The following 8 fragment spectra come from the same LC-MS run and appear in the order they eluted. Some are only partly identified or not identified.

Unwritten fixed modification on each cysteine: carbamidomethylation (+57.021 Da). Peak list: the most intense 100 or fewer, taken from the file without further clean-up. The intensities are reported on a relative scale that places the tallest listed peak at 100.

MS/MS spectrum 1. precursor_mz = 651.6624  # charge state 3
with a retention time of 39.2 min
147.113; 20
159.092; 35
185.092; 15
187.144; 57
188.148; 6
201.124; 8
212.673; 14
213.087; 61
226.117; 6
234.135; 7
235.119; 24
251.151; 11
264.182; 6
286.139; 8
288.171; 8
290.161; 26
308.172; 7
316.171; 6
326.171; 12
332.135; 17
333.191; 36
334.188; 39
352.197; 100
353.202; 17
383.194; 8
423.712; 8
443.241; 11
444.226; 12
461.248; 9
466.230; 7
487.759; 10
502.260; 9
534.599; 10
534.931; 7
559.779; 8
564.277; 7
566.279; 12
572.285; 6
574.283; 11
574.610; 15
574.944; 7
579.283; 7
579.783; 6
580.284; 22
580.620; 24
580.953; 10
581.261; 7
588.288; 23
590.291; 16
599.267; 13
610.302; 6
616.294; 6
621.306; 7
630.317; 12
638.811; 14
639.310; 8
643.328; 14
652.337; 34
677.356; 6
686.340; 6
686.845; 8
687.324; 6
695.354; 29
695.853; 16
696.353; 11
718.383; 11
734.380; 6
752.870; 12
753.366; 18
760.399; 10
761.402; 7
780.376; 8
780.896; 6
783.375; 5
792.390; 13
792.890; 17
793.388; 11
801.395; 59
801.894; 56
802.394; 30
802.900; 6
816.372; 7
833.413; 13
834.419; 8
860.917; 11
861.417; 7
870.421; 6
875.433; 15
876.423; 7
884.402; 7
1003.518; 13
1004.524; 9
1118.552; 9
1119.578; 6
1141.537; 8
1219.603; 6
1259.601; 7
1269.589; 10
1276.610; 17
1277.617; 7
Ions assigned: 147.11: y1, 333.19: y2, 461.25: y3, 590.29: y4, 718.38: y5, 833.41: y6, 1003.52: y7, 502.26: y7²⁺, 1118.55: y8, 559.78: y8²⁺, 1219.60: y9, 610.30: y9²⁺, 1276.61: y10, 638.81: y10²⁺, 695.35: y11²⁺, 752.87: y12²⁺, 801.40: y13²⁺, 534.60: y13³⁺, 580.28: y14³⁺, 352.20: b3, 564.28: b5, 677.36: b6, 734.38: b7, 316.17: y2-NH3, 443.24: y3-H2O, 444.23: y3-NH3, 572.29: y4-H2O, 816.37: y6-NH3, 1259.60: y10-NH3, 686.34: y11-H2O²⁺, 686.85: y11-NH3²⁺, 792.39: y13-H2O²⁺, 792.89: y13-NH3²⁺, 860.92: y14-H2O²⁺, 334.19: b3-H2O, 187.14: a2, 185.09: internal PD-CO, 213.09: internal PD, 235.12: internal HP, 251.15: internal LH, 286.14: internal DK[Acetyl], 326.17: internal PDL, 383.19: internal PDLG, 599.27: internal PDLGTD, 159.09: immonium W, 188.15: a2 iso1, 353.20: b3 iso1, 534.93: y13³⁺ iso1, 580.62: y14³⁺ iso1, 580.95: y14³⁺ iso2, 639.31: y10²⁺ iso1, 695.85: y11²⁺ iso1, 696.35: y11²⁺ iso2, 753.37: y12²⁺ iso1, 793.39: y13-NH3²⁺ iso1, 801.89: y13²⁺ iso1, 802.39: y13²⁺ iso2, 802.90: y13²⁺ iso3, 834.42: y6 iso1, 861.42: y14-H2O²⁺ iso1, 1004.52: y7 iso1, 1277.62: y10 iso1
Likeliest peptide: TLHPDLGTDK[Acetyl]DKEQWK, 0.75; alternatively TLHPDLGTDKDK[Acetyl]EQWK, 0.20
The peaks do not settle the modification site.
Protein: L-lactate dehydrogenase A chain (LDHA, P00338)

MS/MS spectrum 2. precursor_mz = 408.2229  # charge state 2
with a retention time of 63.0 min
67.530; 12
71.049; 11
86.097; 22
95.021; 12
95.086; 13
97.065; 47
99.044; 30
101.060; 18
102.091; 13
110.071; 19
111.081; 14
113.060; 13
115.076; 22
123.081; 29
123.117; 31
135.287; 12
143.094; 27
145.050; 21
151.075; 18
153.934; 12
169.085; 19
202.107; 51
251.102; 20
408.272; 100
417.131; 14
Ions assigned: no ion series assigned
Likeliest peptide: no reliable match

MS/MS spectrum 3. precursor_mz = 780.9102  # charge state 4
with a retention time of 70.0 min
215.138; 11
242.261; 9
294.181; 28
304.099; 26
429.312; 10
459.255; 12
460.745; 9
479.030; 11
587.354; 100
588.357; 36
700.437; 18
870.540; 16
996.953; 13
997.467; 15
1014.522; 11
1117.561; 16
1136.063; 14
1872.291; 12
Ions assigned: 294.18: y2, 587.35: y5, 700.44: y6, 870.54: y7, 996.95: b17-NH3²⁺, 215.14: internal TL, 588.36: y5 iso1
Likeliest peptide: QTM[Oxidation]QVDEHARPQTTLEQLQK[Acetyl]LPPVFK, 0.60

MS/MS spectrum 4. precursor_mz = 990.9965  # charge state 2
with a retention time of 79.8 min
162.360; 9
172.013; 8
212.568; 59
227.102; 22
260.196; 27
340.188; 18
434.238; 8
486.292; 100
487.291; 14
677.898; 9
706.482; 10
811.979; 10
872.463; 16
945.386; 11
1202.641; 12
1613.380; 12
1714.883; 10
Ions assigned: 260.20: y2, 486.29: y4, 872.46: y8, 227.10: internal PE, 340.19: internal IPE, 487.29: y4 iso1
Likeliest peptide: VSSFEEK[Acetyl]M[Oxidation]ISDAIPELK, 0.55; alternatively [Acetyl]-VSSFEEKM[Oxidation]ISDAIPELK, 0.05
The peaks do not settle the modification site.

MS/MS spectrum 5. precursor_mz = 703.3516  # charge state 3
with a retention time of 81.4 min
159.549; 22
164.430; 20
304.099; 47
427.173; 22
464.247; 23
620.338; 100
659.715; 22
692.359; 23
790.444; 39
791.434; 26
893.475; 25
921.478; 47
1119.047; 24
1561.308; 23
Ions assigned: 464.25: y4, 620.34: y6, 790.44: y7, 921.48: y8
Likeliest peptide: EDDKLVVECVMK[Acetyl]GVTSTR, 0.60

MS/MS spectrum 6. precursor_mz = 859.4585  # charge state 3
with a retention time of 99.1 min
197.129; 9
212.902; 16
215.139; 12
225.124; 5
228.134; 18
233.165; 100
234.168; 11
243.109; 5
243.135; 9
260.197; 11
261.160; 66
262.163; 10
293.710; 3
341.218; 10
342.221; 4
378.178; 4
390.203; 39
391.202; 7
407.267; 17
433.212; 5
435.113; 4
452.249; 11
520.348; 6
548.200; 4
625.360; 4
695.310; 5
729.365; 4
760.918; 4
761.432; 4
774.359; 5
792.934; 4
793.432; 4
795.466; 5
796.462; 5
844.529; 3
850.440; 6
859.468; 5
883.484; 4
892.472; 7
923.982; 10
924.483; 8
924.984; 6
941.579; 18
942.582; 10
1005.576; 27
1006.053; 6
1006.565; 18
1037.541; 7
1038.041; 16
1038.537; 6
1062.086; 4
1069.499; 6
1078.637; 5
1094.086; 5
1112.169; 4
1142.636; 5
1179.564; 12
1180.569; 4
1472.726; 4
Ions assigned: 260.20: y2, 407.27: y3, 520.35: y4, 1005.58: y9, 1142.64: y10, 792.93: y14²⁺, 850.44: y15²⁺, 923.98: y16²⁺, 1037.54: y18²⁺, 1094.09: y19²⁺, 261.16: b2, 390.20: b3, 844.53: y8-CH4SO, 941.58: y9-CH4SO, 1078.64: y10-CH4SO, 1062.09: y19-CH4SO²⁺, 233.17: a2, 215.14: internal LE-CO, 225.12: internal LE-H2O, 228.13: internal GK[Acetyl], 243.11: internal QN, 243.14: internal LE, 341.22: internal IGK[Acetyl], 433.21: internal K[Acetyl]FD, 234.17: a2 iso1, 262.16: b2 iso1, 342.22: internal IGK[Acetyl] iso1, 391.20: b3 iso1, 793.43: y14²⁺ iso1, 924.48: y16²⁺ iso1, 924.98: y16²⁺ iso2, 942.58: y9-CH4SO iso1, 1038.04: y18²⁺ iso1, 1038.54: y18²⁺ iso2
Likeliest peptide: FLEIGK[Acetyl]FDLSQNHPLGM[Oxidation]AIFLK, 0.99
Chemical formula: C121H186N28O32S; Protein: Fatty acid synthase (FASN, P49327); Residues the ladder does not order: F1-L2, G5-K6, L9-N12, P14-A18, L21-K22

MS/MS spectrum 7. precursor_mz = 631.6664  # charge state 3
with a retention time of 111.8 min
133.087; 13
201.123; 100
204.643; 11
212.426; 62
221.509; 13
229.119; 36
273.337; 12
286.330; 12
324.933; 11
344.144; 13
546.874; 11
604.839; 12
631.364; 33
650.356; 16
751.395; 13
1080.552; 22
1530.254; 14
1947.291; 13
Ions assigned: 650.36: y5, 751.40: y6, 1080.55: y9, 604.84: y10²⁺, 229.12: b2, 201.12: a2, 344.14: internal LDD
Likeliest peptide: DLLDDLKSELTGK[Acetyl]FEK, 0.85
Chemical formula: C84H137N19O30; Protein: Annexin A5 (ANXA5, P08758); Residues the ladder does not order: D1-L2, L3-L6, S8-L10, G12-K16

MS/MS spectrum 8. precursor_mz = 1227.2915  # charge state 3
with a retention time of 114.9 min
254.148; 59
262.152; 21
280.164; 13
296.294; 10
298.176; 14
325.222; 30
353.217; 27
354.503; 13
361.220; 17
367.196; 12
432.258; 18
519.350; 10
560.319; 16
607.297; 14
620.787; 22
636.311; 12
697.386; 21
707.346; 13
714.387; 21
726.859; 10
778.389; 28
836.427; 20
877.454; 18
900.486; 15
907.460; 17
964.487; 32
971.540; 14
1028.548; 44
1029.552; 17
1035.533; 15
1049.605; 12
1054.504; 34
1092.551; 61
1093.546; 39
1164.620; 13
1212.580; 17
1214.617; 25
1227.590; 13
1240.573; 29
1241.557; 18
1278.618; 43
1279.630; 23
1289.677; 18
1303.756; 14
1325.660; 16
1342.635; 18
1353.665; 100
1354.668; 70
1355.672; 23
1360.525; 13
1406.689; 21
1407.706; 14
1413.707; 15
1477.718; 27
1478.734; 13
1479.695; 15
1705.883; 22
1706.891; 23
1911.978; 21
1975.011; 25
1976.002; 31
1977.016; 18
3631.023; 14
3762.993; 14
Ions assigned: 262.15: y2, 361.22: y3, 432.26: y4, 560.32: y5, 707.35: y6, 778.39: y7, 877.45: y8, 964.49: y9, 1035.53: y10, 1092.55: y11, 1278.62: y12, 1406.69: y13, 1477.72: y14, 1975.01: y19, 636.31: b6, 836.43: b8, 907.46: b9, 1054.50: b10, 1240.57: b11, 620.79: b11²⁺, 1353.67: b12, 1705.88: b16, 714.39: y7-CH4SO, 900.49: y9-CH4SO, 1028.55: y20-H2O²⁺, 1413.71: y27-H2O²⁺, 1212.58: a11, 254.15: internal PGV, 280.16: internal PLS-H2O, 298.18: internal PLS, 353.22: internal PGVV, 1093.55: y11 iso1, 1279.63: y12 iso1, 1354.67: b12 iso1, 1355.67: b12 iso2, 1478.73: y14 iso1, 1706.89: b16 iso1, 1976.00: y19 iso1, 1977.02: y19 iso2
Likeliest peptide: ALEQGHTVAM[Oxidation]WIPGVVPLSSLAQWGASVAM[Oxidation]QAVSR, 0.99
Chemical formula: C163H259N45O48S2; Protein: Perilipin-1 (PLIN1, O60240); Residues the ladder does not order: A1-H6, T7-V8, P13-V16, P17-L21, S34-R35

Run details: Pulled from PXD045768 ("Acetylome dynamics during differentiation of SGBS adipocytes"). The sample is from Homo sapiens. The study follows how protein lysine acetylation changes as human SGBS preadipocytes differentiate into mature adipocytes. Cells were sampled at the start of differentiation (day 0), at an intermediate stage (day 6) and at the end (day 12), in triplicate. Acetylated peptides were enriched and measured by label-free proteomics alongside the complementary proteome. Sample conditions: strain: SGBS; material: differentiating adipocytes (cells); treatment: adipogenic differentiation; extract: acetyl-lysine immunoaffinity enriched peptides. The peptides result from digestion with trypsin. Instrument for these spectra: Q Exactive HF.